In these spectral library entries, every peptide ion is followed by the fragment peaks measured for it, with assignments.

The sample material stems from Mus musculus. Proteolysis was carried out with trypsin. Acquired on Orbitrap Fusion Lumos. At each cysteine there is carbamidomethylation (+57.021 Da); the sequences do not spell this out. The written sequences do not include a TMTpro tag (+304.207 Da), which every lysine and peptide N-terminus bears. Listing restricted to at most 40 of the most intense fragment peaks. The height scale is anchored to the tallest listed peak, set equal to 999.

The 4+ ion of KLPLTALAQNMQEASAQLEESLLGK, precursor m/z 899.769
508.341;999 y2
1345.904;999 b7
1659.041;960 b10
1416.941;934 b8
1232.820;740 b6
1544.999;711 b9
1790.081;658 b11
2047.182;481 b13
621.424;476 y3
850.599;263 b2
1161.783;252 b5
451.319;231 y1
1918.138;220 b12
1060.736;199 b4
2030.158;172 b13-NH3
1901.117;145 b12-NH3
2118.219;135 b14
1214.810;131 b6-H2O
1433.968;125
734.508;115 y4
821.538;112 y5
737.515;111 b1
230.170;91
1079.624;88 y7
2187.232;82 b15-H2O
1631.048;78 a10
1807.108;71
258.108;67 int(QE)
1317.908;65 a7
822.014;62
305.214;59 cleaved tag
1517.005;58 a9
243.133;57 int(LE)
200.102;55 int(AQ)
2517.431;50 b18
2258.274;48 b16-H2O
374.149;48 int(QNM)
1762.083;47 a11
1614.029;47
241.081;45
ID confidence: 99%

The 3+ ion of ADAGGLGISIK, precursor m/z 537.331
676.357;999 b5
451.319;720 y1
846.461;585 b7
651.435;458 y3
789.440;214 b6
564.403;200 y2
619.336;168 b4
578.325;156
491.277;130 b2
562.315;119 b3
173.128;112 int(IS-CO)
230.170;104
761.446;104 a6
305.214;103 cleaved tag
676.288;102
518.325;90
789.372;86
704.403;82
560.314;80
432.219;79
143.117;78
547.246;74
820.450;65
691.408;60
376.251;57 b1
1028.566;55 b9-H2O
175.119;54
299.060;53
404.282;53
515.351;47
676.405;46
240.134;45 int(GIS-H2O)
159.091;44
918.412;38
817.473;37
548.372;37
258.144;35 int(GIS)
821.540;35 y5
388.287;34
201.123;32 int(IS)
ID confidence: 99%

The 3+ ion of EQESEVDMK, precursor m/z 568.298
591.341;999
548.371;976
451.319;959 y1
690.409;567
136.075;520
434.256;359 b1
697.386;353 y3
907.430;329 b5
691.356;299 b3
562.314;297 b2
582.359;297 y2
305.214;291 cleaved tag
520.304;263
563.346;238
230.170;213
760.377;195 b4-H2O
778.388;190 b4
110.071;171
376.251;162
388.288;134
662.414;132
323.224;121
879.435;119 a5
302.098;107
199.071;103
171.076;80
463.282;79
853.471;76
796.454;74 y4
175.118;74
217.081;73
663.362;68 a3
980.557;65
889.419;64 b5-H2O
173.055;58
145.060;55
451.282;53
241.081;48
849.461;48
978.550;47
ID confidence: 99%

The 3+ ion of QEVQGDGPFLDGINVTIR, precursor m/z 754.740
772.466;999 y7
562.315;993 b2
887.492;949 y8
661.383;645 b3
1018.509;441 b7
1000.575;436 y9
433.272;418 b1
451.319;317
789.441;287 b4
961.487;280 b6
1350.769;279
305.214;250 cleaved tag
175.119;241 y1
217.133;234 int(PF-CO)
602.361;224 y5
1147.643;203 y10
120.080;193 imm. F
534.320;181 a2
633.388;170 a3
136.075;160
230.170;159
389.250;159 y3
1301.716;141 y12
110.071;134
1244.696;128 y11
548.373;127
155.081;116 int(GP)
760.447;113
406.262;109
245.128;102 int(PF)
323.224;98
652.397;90
271.174;80 y2-NH3
392.155;73
2107.082;72
281.124;70
488.318;69 y4
286.139;69 int(LDG)
183.113;65
728.430;65
ID confidence: 99%

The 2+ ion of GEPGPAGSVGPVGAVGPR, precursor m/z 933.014
1710.900;999
1375.748;703
491.278;324 b2
362.235;174 b1
463.283;146 a2
230.170;127
1705.883;120
1693.880;106
175.118;102 y1
1052.581;101 y12
1220.674;92 y14
1277.693;91 y15
810.464;87 y9 iso1
809.461;86 y9
1636.855;76
305.214;74 cleaved tag
645.352;72 b4
181.586;71
752.439;71 y8
312.166;69 y3-NH3
556.318;60 y6
548.283;58
597.349;53
1690.871;53
329.193;48 y3
909.531;43
1692.889;40
1357.727;40 y16-NH3
155.081;37
255.144;37 y2-NH3
323.170;35 int(PGPA)
467.223;33 int(PGPAGS)
254.150;33 int(VGP)
996.564;32
1504.791;32
908.526;32 y10
924.506;31 prec-NH3(2+)
382.208;31
451.318;31
1561.805;31
ID confidence: 99%